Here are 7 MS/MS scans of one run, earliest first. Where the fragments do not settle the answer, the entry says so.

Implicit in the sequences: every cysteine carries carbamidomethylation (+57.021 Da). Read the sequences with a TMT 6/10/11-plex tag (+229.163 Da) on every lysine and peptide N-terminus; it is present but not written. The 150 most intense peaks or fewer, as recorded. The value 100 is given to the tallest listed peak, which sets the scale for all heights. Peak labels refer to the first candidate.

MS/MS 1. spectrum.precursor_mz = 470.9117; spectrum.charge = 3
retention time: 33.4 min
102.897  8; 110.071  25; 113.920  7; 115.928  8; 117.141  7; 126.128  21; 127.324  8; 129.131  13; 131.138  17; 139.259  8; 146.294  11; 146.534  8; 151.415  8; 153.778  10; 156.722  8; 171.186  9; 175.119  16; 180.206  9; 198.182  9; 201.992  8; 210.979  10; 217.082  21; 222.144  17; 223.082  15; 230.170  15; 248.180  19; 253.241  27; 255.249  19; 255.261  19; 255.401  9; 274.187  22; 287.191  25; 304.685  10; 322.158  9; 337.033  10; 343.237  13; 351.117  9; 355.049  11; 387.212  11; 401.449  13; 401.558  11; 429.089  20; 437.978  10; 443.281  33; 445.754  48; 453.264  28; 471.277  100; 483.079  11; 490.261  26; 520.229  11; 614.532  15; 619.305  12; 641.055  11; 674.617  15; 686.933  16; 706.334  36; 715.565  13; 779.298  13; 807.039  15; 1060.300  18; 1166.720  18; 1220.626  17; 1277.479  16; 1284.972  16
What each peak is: 110.071 (imm(H)), 126.128 (tag reporter), 129.131 (tag reporter), 131.138 (tag reporter), 175.119 (y1), 230.170 (whole tag), 274.187 (y2), 287.191 (b1), 443.281 (a3), 453.264 (b3-18), 490.261 (y4), 619.305 (y5), 706.334 (y6)
Best match: GPSPHSESEVR (probable)
Formula: C56[13C]4H96N17[15N]O21 | Matched intensity: 28% | Taxon: Cyprinodon variegatus | Precursor neutral mass: 1409.713 Da

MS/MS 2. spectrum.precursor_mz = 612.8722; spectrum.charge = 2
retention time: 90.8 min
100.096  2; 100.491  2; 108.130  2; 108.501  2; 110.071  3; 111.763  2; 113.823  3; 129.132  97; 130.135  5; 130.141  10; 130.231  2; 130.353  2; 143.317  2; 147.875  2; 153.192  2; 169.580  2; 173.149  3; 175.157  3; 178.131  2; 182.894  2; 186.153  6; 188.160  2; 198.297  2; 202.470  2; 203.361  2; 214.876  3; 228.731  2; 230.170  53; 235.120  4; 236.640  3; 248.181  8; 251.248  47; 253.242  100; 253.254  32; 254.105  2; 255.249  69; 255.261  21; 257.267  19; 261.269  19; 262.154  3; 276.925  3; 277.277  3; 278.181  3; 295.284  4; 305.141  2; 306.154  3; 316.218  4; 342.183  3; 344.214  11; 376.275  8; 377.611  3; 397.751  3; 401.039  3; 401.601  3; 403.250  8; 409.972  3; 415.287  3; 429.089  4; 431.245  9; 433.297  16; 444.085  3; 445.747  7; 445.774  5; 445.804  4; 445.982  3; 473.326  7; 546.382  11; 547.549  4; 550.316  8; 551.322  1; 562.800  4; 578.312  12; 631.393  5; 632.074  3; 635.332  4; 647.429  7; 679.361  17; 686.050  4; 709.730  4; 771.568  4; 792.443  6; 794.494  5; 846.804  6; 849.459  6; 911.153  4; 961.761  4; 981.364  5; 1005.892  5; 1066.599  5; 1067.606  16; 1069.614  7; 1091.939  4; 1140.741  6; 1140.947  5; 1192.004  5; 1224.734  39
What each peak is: nothing assigned
Best match: unassigned
Precursor neutral mass: 1223.730 Da

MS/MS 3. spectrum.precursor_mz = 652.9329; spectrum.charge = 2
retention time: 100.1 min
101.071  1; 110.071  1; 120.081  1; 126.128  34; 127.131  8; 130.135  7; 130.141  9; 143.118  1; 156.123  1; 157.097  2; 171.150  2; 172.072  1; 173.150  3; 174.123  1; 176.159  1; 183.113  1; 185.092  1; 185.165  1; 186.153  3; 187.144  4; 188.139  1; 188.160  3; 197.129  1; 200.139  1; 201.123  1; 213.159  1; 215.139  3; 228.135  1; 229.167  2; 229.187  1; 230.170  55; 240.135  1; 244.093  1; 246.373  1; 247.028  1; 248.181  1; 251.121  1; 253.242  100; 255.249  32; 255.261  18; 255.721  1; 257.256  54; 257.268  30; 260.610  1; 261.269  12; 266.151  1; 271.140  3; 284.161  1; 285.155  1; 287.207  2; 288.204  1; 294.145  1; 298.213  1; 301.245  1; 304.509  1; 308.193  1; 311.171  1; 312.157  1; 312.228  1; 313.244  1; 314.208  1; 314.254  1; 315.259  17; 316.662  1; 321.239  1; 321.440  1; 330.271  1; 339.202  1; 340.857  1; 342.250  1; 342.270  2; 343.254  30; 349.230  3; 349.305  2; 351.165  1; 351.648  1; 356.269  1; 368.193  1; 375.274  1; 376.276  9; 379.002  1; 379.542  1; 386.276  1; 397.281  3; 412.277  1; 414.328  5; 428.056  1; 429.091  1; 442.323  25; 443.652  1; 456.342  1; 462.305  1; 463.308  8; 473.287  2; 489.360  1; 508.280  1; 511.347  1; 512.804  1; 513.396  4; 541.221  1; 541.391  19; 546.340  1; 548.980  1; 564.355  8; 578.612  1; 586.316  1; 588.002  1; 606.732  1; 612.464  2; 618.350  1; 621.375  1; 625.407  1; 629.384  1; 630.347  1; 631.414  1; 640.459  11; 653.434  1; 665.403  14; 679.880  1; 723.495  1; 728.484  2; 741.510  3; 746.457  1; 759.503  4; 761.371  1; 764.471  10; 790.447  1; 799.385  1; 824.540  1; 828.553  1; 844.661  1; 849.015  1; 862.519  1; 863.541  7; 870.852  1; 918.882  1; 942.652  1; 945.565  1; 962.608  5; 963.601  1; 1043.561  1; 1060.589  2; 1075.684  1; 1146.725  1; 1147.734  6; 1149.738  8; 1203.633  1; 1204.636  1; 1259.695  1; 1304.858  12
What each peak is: nothing assigned
Best match: no reliable match
Precursor neutral mass: 1303.851 Da

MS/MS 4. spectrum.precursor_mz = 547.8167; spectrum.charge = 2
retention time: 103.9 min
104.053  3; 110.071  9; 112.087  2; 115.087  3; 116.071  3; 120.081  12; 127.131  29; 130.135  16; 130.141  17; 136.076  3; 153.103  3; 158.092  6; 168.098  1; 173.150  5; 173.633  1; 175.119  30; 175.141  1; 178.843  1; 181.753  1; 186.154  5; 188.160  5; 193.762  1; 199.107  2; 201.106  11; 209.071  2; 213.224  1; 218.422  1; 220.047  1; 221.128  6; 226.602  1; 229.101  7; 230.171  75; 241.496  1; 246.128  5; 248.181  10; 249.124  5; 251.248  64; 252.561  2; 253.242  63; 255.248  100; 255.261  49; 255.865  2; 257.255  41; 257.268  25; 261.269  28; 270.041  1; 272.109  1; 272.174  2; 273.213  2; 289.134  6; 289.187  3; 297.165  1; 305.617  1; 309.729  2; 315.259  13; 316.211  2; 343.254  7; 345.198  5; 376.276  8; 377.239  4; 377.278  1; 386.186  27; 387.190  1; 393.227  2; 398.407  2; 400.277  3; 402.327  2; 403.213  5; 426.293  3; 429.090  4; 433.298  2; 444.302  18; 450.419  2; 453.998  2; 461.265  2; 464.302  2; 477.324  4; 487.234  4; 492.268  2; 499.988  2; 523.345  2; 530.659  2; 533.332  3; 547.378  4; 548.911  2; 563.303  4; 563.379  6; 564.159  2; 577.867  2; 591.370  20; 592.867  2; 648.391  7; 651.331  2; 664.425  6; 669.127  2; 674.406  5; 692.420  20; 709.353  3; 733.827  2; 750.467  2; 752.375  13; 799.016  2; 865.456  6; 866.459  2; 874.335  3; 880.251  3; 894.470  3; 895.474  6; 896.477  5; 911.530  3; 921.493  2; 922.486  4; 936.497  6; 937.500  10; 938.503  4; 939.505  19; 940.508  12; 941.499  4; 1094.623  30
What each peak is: 104.053 (imm(M)), 112.087 (imm(R-17)), 120.081 (imm(F)), 127.131 (tag reporter), 130.135 (tag reporter), 130.141 (tag reporter), 158.092 (y1-17), 175.119 (y1), 230.171 (whole tag), 289.134 (y2-17), 315.259 (a1), 343.254 (b1), 386.186 (y3-17), 387.190 (y3-17 M+1), 403.213 (y3), 426.293 (b2-18), 444.302 (b2), 487.234 (y4-17), 563.379 (a3), 591.370 (b3), 651.331 (y5), 664.425 (a4), 674.406 (b4-18), 692.420 (b4), 752.375 (y6), 1094.623 (prec)
Best match: ITFTPMR (possible)
Precursor neutral mass: 1093.619 Da

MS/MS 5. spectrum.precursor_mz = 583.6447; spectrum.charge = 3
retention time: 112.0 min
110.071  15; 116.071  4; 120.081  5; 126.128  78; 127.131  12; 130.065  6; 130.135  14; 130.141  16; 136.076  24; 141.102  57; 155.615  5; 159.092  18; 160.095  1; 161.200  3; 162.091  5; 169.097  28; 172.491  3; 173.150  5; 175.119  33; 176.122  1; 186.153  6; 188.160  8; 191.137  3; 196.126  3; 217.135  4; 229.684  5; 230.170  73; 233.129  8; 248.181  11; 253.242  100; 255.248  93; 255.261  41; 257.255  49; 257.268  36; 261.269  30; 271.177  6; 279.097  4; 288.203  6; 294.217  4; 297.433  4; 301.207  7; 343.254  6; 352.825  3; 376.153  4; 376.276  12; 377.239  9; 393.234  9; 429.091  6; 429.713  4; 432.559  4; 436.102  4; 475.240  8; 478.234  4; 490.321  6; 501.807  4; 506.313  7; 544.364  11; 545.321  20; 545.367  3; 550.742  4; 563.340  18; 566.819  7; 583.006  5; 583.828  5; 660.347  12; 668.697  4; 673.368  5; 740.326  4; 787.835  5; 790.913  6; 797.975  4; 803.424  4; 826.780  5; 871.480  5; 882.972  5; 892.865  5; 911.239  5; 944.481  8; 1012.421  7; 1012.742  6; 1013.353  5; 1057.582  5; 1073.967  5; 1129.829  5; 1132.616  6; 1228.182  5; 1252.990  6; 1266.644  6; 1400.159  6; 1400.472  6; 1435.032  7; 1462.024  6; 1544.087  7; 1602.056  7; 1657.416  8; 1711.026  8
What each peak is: nothing assigned
Best match: unknown
Precursor neutral mass: 1747.912 Da

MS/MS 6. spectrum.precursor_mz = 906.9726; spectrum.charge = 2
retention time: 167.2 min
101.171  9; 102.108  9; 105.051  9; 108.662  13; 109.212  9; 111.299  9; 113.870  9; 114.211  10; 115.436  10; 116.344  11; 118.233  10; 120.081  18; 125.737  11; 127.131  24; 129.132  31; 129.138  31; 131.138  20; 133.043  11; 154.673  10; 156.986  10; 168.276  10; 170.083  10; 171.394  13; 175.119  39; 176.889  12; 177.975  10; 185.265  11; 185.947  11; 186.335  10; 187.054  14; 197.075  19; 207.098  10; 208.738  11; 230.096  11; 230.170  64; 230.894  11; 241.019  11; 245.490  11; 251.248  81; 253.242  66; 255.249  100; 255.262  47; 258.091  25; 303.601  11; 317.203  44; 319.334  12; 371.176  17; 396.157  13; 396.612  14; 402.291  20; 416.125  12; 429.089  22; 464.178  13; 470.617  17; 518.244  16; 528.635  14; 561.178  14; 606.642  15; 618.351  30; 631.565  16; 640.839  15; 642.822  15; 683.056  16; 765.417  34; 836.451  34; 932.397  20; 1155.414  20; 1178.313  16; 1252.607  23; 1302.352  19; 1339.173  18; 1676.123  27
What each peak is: 120.081 (imm(F)), 127.131 (tag reporter), 129.132 (tag reporter), 129.138 (tag reporter), 131.138 (tag reporter), 133.043 (imm(C(cam))), 175.119 (y1), 230.170 (whole tag), 317.203 (b1), 402.291 (a2), 618.351 (b4), 765.417 (b5), 836.451 (b6), 1252.607 (y11)
Best match: SIMGFAPCLFVGER (likely)
Precursor neutral mass: 1811.931 Da

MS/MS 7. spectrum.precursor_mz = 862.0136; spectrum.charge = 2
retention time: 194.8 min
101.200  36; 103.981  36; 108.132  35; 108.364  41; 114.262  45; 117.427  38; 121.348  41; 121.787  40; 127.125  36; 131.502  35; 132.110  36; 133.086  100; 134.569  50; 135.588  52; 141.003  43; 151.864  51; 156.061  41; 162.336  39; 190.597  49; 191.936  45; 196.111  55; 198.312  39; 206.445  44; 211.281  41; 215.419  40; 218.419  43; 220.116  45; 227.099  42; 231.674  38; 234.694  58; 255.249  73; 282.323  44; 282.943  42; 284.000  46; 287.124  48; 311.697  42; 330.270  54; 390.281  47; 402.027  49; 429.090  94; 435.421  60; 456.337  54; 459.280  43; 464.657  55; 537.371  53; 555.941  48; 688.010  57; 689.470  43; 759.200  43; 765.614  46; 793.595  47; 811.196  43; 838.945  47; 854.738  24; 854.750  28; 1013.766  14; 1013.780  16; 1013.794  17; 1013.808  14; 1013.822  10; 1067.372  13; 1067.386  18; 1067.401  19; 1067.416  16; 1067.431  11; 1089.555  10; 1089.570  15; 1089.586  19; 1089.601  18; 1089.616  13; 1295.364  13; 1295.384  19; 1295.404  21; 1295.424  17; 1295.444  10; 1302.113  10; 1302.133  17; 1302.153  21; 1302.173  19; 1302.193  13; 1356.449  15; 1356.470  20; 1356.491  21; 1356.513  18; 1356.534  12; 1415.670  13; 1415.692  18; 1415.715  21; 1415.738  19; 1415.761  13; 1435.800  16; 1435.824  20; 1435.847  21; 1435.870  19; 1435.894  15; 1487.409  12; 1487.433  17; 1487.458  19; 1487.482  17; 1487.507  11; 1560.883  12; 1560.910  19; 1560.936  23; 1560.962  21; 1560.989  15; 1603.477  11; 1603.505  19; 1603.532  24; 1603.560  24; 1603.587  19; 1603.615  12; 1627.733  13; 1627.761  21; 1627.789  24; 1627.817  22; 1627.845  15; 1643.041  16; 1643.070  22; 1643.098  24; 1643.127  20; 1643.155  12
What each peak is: nothing assigned
Best match: none found
Precursor neutral mass: 1722.013 Da

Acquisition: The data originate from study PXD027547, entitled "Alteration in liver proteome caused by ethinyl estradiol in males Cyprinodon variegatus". Sampled organism(s): Cyprinodon variegatus. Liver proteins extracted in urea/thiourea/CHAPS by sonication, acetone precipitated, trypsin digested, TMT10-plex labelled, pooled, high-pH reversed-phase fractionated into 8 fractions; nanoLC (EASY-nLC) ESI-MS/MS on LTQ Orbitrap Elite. Experimental condition: run type: fraction series; material: liver; sex: male; TMT mix: 5 ethinyl estradiol 100 ng/L pools and 5 solvent control (DMSO) pools; time: 7 days exposure. The proteins had been digested by trypsin. Spectra from LTQ Orbitrap Elite.